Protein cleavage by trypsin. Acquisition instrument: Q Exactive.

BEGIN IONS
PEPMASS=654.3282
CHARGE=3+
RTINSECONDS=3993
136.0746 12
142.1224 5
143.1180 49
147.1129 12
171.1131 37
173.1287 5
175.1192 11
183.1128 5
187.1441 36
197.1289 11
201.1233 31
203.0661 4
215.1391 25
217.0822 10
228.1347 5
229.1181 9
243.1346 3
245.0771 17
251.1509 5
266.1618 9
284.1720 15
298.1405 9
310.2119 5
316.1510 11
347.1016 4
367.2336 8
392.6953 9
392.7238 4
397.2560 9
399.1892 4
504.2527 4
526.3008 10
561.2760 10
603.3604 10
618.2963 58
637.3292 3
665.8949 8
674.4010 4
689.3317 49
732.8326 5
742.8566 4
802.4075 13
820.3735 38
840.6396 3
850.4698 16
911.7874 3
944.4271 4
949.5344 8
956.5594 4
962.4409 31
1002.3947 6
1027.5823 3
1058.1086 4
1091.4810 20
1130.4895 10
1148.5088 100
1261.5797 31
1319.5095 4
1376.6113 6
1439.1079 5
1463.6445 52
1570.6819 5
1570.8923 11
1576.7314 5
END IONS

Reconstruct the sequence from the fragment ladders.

Precursor m/z 654.3282 at 3+ works out to 1959.963 Da neutral mass.

y series from the C-terminal end, starting value H2O + H+ (19.018):
y1 147.1129: +128.0951 = K
y2 284.1720: +137.0591 = H
y3 397.2560: +113.0840 = L/I
y4 526.3008: +129.0448 = E
y6 802.4075: +276.1067 = perhaps E + F (order unknown)
y7 962.4409: +160.0334 = C(+57.02)
y8 1091.4810: +129.0401 = E
y9 1148.5088: +57.0278 = G
y10 1261.5797: +113.0709 = L/I
y11 1376.6113: +115.0316 = D
y12 1463.6445: +87.0332 = S
y13 1576.7314: +113.0869 = L/I
The whole peptide (MH+) lies 384.24 above the last y ion, matching a gap (residues unknown)

That gives [384.24]LSDLGEC[Carbamidomethyl][276.1067]ELHK; these steps do not settle the rest. Each L may be isoleucine.

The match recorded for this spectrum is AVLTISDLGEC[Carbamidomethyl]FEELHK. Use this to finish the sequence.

AVLT weighs 384.237, for the gap of 384.24.
FE weighs 276.111, for the gap of 276.1067.
Whole peptide: calculated 1959.961 Da, measured 1959.963.

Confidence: 99%
Peak assignments:
143.1180  a2
147.1129  y1
171.1131  b2
173.1287  int(IS-CO)
183.1128  int(IS-H2O)
187.1441  int(LT-CO)
197.1289  int(LT-H2O)
201.1233  int(IS)
203.0661  int(SD)
215.1391  int(LT)
229.1181  int(DL)
243.1346  int(EL)
251.1509  int(LH)
266.1618  y2-H2O
284.1720  y2
298.1405  int(ISD-H2O)
316.1510  int(ISD)
347.1016  int(GEC[Carbamidomethyl])
367.2336  b4-H2O
397.2560  y3
526.3008  y4
637.3292  y5-H2O
802.4075  y6
944.4271  y7-H2O
962.4409  y7
1091.4810  y8
1130.4895  y9-H2O
1148.5088  y9
1261.5797  y10
1376.6113  y11
1463.6445  y12
1576.7314  y13
Another precursor seems to contribute: LGGQIVGSISGAVMAGGSQNR (3+, m/z 653.67): y1 175.1192, b3 228.1347, y4 504.2527, y5 561.2760, y6 618.2963, y7 689.3317, y8 820.3735